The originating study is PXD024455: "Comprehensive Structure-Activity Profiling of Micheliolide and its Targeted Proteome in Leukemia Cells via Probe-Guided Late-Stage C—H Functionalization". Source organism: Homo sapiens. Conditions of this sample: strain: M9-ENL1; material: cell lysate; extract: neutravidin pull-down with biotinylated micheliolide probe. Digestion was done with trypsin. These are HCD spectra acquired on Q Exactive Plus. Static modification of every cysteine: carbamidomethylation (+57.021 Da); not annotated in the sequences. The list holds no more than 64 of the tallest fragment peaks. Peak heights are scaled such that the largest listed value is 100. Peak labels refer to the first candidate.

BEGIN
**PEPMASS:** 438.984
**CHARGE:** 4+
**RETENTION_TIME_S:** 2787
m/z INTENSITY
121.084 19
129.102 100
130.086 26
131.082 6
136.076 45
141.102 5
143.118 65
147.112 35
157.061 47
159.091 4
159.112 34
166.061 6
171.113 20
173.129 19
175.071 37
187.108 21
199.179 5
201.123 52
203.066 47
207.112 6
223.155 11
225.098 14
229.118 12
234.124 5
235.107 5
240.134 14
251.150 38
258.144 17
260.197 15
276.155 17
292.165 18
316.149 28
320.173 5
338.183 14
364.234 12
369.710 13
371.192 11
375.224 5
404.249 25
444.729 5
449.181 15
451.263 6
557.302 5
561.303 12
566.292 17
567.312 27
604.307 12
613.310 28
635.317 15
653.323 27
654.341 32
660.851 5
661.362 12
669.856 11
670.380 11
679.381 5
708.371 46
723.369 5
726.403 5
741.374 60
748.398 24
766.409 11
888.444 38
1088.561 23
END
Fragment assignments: 147.11 = y1 +K, 276.16 = y2 +E, 404.25 = y3 +K, 567.31 = y4 +Y, 654.34 = y5 +S, 741.37 = y6 +S, 371.19 = y6(2+), 888.44 = y7 +F, 444.73 = y7(2+), 1088.56 = y9 +SI, 613.31 = y10(2+) +H, 669.86 = y11(2+) +L, 726.40 = y12(2+) +I, 187.11 = b2 +VS, 129.10 = y1-H2O, 130.09 = y1-NH3, 258.14 = y2-H2O, 723.37 = y6-H2O, 604.31 = y10-H2O(2+), 660.85 = y11-H2O(2+), 159.11 = a2, 316.15 = internal-SDI, 320.17 = internal-LHS-H2O, 338.18 = internal-LHS, 364.23 = internal-ILH, 451.26 = internal-ILHS, 136.08 = Imm-Y
Peptide: VSDILHSIFSSYKEK
Confidence in the match: confident, 99%
PTMs: none | Theoretical neutral mass: 1751.9094 Da | Bond coverage: 12 of 14 | Taxon: Homo sapiens | Precursor neutral mass: 1751.907 Da | Residues the ladder does not order: V1-S2, S7-I8